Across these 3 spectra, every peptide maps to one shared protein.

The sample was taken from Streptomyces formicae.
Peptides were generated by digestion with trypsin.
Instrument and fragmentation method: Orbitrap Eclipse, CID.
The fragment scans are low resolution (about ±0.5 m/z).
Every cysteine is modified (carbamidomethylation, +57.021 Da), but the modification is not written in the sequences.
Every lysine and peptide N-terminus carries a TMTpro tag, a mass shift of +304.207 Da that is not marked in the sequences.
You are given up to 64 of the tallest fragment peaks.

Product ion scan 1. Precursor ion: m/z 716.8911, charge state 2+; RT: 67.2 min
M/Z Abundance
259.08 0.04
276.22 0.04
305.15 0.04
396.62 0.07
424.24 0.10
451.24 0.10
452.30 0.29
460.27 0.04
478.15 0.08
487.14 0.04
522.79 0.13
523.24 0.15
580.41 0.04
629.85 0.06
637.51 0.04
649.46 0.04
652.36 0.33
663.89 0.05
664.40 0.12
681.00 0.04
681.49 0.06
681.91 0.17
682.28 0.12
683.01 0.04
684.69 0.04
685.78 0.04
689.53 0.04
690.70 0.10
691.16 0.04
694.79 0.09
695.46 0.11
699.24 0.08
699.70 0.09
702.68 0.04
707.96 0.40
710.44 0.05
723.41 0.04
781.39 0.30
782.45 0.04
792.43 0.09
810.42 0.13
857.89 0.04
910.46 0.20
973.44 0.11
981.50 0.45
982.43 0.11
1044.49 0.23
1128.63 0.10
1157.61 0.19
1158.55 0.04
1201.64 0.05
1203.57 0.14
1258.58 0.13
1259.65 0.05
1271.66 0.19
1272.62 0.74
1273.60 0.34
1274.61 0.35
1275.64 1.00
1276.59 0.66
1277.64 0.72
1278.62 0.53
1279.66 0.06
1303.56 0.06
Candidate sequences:
  FAEASYAITR 99%
Annotated peaks: y9 at 981.50; prec-H2O²⁺ at 707.96; b3 at 652.36; y7 at 781.39; b1 at 452.30; b7 at 1044.49; y8 at 910.46; b8 at 1157.61; b2 at 523.24; b9 at 1258.58; b5 at 810.42; a4 at 695.46; b6 at 973.44; y9 isotope at 982.43; a1 at 424.24; b5-H2O at 792.43; b9 isotope at 1259.65; y6 at 710.44; y4 at 460.27; y2-NH3 at 259.08; b8 isotope at 1158.55; b4 at 723.41; y2 at 276.22

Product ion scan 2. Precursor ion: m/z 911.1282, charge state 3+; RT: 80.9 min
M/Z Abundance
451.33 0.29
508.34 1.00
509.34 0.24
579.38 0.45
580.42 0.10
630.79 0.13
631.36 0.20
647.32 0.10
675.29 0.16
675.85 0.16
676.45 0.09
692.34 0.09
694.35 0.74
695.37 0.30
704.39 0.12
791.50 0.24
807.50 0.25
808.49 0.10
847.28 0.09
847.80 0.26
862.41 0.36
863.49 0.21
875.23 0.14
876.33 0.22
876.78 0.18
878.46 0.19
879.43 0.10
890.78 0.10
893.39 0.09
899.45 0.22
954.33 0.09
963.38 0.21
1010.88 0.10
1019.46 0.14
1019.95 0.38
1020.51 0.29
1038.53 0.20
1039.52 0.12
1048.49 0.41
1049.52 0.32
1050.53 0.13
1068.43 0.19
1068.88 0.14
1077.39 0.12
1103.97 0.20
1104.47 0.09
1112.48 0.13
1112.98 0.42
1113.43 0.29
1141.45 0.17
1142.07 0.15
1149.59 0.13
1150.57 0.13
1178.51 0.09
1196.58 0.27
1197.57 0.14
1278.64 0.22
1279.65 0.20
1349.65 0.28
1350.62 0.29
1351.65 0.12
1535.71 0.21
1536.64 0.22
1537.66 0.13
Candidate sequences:
  ALCAAAWTEAGEGTCALDAGK 99%
Annotated peaks: y2 at 508.34; y4 at 694.35; y3 at 579.38; b19²⁺ at 1112.98; b7 at 1048.49; b17²⁺ at 1019.95; b6 at 862.41; b7 isotope at 1049.52; y4 isotope at 695.37; b10 isotope at 1350.62; y1 at 451.33; y7-H2O or a7 at 1020.51; b10 at 1349.65; y9 at 1196.58; y5 at 807.50; b5 at 791.50; y2 isotope at 509.34; b12 isotope at 1536.64; b9 at 1278.64; b12 at 1535.71; b6 isotope at 863.49; y7 at 1038.53; b9 isotope at 1279.65; b3-H2O at 631.36; y6 at 878.46; b10²⁺ at 675.29; y9 isotope at 1197.57; b8 at 1149.59; y7 isotope at 1039.52; y3 isotope at 580.42; y6 isotope at 879.43; y5 isotope at 808.49; y11²⁺ or a4 at 692.34; y20²⁺ or y9-H2O at 1178.51

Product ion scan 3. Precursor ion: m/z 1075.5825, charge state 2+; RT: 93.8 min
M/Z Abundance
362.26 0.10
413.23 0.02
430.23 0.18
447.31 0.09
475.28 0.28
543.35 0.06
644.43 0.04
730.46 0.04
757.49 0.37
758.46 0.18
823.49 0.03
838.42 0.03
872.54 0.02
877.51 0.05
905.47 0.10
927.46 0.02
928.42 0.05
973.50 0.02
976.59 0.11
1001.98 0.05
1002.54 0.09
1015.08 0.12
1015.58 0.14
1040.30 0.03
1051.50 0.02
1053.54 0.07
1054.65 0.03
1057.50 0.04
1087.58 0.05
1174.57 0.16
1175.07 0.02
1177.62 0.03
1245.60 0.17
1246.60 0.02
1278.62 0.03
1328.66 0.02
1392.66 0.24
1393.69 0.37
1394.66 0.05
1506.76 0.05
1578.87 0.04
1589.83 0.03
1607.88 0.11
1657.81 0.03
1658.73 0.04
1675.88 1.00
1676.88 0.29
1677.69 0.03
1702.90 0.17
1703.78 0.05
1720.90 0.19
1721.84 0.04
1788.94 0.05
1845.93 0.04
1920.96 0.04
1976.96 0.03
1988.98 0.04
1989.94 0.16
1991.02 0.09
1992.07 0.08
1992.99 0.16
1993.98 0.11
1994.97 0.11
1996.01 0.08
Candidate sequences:
  GLPWFASNTDLTIPSAR 99%
Annotated peaks: y15 at 1675.88; b10 at 1393.69; y7 at 757.49; y15 isotope at 1676.88; b2 at 475.28; y13 at 1392.66; b13 at 1720.90; b4 at 758.46; y4 at 430.23; b13-H2O at 1702.90; y12 at 1245.60; y11 at 1174.57; b6 at 976.59; b12 at 1607.88; b5 at 905.47; b1 at 362.26; a2 at 447.31; y5 at 543.35; y16 at 1788.94; b11 at 1506.76; a5 at 877.51; b10 isotope at 1394.66; y10 at 1087.58; b13 isotope at 1721.84; a4 at 730.46; y6 at 644.43; y15-NH3 at 1658.73; y14 at 1578.87; b9 at 1278.62; b12-H2O at 1589.83; y15²⁺ at 838.42; y15-H2O at 1657.81; b8 at 1177.62; y8 at 872.54; y4-NH3 at 413.23; y12 isotope at 1246.60; y9 at 973.50

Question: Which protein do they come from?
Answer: 4-nitrophenylphosphatase (KY5_1691c, A0A291Q4T3).

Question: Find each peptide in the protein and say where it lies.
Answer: FAEASYAITR (158-167), GLPWFASNTDLTIPSAR (168-184), ALCAAAWTEAGEGTCALDAGK (323-343).

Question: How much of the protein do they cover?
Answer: Of the 350 residues in the protein, the peptides cover 48, or 14%.